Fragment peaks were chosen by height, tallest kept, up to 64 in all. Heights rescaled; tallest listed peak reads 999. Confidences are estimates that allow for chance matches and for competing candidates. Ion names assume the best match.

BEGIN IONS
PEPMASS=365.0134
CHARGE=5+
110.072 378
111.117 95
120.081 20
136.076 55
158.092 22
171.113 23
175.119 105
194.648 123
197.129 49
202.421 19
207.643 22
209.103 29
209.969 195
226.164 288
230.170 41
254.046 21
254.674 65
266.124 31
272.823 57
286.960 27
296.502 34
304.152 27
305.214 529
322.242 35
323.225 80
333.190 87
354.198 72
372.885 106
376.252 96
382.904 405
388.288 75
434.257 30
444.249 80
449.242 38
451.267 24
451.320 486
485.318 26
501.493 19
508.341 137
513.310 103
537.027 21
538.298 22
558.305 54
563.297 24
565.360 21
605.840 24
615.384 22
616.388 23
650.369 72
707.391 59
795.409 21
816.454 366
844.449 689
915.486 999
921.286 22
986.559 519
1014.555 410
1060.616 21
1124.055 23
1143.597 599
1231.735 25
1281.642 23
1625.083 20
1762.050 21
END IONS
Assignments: 110.07 imm H; 171.11 int(AV); 209.10 int(HA); 226.16 y1++; 254.67 y2++; 266.12 int(GHA); 305.21 cleaved tag; 354.20 b4++; 376.25 b1; 449.24 b6-H2O++; 451.32 y1; 485.32 a2; 508.34 y2; 513.31 b2; 563.30 b8-H2O++; 565.36 y3; 650.37 b3; 707.39 b4; 816.45 a5; 844.45 b5; 915.49 b6; 986.56 a7; 1014.56 b7; 1143.60 b8
Call: [TMTpro]-AHHGHAVEIGGK[TMTpro] (prob. 0.99)
Chemical formula: C68[13C]14H131N21[15N]4O21
Precursor mass error: +0.2 ppm
Protein's organism: Python bivittatus
Precursor neutral mass: 1820.031 Da

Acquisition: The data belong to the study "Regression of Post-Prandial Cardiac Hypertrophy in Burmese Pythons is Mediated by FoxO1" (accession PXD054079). This one is from Python bivittatus. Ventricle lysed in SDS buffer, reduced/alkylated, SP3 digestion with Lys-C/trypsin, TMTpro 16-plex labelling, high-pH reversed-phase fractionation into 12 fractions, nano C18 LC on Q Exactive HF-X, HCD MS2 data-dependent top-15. The sample: material: heart ventricle tissue; mixed: pooled feeding timepoints (TMT multiplex). The peptides result from digestion with trypsin. Mass spectrometer: Q Exactive HF-X. The peak lists were processed by MaxQuant, which moves fragments of known charge to their 1+ m/z.